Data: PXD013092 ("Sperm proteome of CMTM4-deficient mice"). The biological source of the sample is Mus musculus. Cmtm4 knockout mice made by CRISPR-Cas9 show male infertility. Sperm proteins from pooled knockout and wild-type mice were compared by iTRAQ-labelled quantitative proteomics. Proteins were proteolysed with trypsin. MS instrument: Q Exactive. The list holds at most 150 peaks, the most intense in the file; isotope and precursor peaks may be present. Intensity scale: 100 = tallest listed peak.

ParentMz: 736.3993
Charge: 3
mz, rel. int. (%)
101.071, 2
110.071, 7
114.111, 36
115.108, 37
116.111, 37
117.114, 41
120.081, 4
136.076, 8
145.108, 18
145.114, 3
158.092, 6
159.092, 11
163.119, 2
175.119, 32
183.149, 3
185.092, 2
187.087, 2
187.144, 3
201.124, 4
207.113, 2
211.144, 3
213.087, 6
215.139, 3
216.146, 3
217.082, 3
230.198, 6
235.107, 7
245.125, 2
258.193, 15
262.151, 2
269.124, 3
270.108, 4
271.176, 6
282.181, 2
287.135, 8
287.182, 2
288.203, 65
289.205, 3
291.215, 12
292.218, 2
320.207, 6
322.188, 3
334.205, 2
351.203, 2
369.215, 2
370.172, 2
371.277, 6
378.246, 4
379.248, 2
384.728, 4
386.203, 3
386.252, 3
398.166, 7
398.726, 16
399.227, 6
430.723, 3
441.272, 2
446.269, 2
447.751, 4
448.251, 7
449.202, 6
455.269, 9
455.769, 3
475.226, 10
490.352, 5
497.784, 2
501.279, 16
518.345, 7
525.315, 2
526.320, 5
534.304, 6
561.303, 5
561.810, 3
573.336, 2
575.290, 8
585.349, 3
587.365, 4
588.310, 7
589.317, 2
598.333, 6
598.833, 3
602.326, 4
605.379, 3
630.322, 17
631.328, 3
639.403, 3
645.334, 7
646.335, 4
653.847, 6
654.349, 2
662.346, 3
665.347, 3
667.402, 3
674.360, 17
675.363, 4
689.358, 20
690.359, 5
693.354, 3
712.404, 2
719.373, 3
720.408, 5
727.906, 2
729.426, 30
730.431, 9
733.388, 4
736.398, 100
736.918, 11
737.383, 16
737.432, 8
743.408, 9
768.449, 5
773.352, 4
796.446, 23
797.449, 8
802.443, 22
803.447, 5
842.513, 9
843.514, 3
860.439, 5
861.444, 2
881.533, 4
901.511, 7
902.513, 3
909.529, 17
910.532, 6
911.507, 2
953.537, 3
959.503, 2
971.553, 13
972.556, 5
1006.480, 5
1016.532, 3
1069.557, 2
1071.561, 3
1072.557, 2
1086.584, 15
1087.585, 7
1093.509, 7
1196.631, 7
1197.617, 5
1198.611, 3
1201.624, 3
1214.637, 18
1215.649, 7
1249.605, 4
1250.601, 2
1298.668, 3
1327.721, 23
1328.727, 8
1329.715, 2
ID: (itraq4)-K(itraq4)SYELPDGQVITIGNER 0.99
PTMs: an iTRAQ 4-plex tag on the N-terminus and an iTRAQ 4-plex tag on K1
Elemental formula: C91[13C]6H159N25[15N]2O31
Calculated mass: 2206.1837 Da
Share of listed intensity explained: 48%
Backbone bonds with an ion: 11 of 16
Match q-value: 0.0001
Measured neutral mass: 2206.176 Da
Residues whose order the peaks leave open: K1-Y3, G8-Q9, G14-E16
Ions assigned:
101.071,imm Q
114.111,reporter ion
115.108,reporter ion
116.111,reporter ion
117.114,reporter ion
136.076,imm Y
145.108,tag ion
158.092,y1-NH3+
175.119,y1+
270.108,PDG internal
287.135,y2-NH3+
334.205,b3++
386.203,TIGN internal
398.166,PDGQ internal
398.726,b4++
399.227,b4++ M+1
455.269,b5++
455.769,b5++ M+1
475.226,y4+
561.303,b7++
561.810,b7++ M+1
588.310,y5+
589.317,y5+ M+1
639.403,a3+
645.334,b9-NH3++
653.847,b9++
654.349,b9++ M+1
667.402,b3+
689.358,y6+
690.359,y6+ M+1
736.398,precursor+++
768.449,a4+
796.446,b4+
797.449,b4+ M+1
802.443,y7+
803.447,y7+ M+1
881.533,a5+
901.511,y8+
902.513,y8+ M+1
909.529,b5+
910.532,b5+ M+1
1069.557,y10-NH3+
1086.584,y10+
1087.585,y10+ M+1
1201.624,y11+
1298.668,y12+